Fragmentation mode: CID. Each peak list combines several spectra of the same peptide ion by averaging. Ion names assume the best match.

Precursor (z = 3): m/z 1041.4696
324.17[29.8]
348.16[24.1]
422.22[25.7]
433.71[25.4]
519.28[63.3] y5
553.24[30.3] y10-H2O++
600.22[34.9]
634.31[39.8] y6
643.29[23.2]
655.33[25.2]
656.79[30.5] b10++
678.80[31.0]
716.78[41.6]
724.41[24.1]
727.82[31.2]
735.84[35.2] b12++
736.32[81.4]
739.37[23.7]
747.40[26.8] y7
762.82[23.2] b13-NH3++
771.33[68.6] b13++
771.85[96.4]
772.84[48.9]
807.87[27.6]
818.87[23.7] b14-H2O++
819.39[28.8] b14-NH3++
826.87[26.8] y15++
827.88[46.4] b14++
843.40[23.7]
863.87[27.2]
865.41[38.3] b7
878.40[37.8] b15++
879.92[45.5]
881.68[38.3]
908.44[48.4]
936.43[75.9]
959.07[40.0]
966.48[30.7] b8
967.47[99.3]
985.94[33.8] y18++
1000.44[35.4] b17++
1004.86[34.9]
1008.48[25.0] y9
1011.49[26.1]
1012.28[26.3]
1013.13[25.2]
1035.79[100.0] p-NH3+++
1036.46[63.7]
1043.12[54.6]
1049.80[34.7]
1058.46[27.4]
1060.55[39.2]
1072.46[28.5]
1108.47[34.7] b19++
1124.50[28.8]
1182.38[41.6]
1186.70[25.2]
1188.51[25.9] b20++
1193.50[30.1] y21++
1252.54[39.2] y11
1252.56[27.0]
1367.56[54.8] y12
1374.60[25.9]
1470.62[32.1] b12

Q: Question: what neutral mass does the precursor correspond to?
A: 3121.387 Da, which is the difference m/z − 1.00728 multiplied by 3.

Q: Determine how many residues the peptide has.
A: Number of residues: 27.

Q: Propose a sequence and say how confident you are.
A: WHLSNVQTWC[+57.0215]SAALTDEN[+0.9840]TC[+57.0215]LDGLSSR (very strong)

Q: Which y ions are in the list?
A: y5, y6, y7, y9, y11, y12, y15, y18 and y21.

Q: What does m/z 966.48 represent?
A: The peak at m/z 966.48 is b8: the first 8 residues (WHLSNVQT), charge 1+.

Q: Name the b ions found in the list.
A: b7, b8, b10, b12, b13, b14, b15, b17, b19 and b20.

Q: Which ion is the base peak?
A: m/z 1035.79 is labelled p-NH3+++, which refers to the whole peptide after loss of ammonia.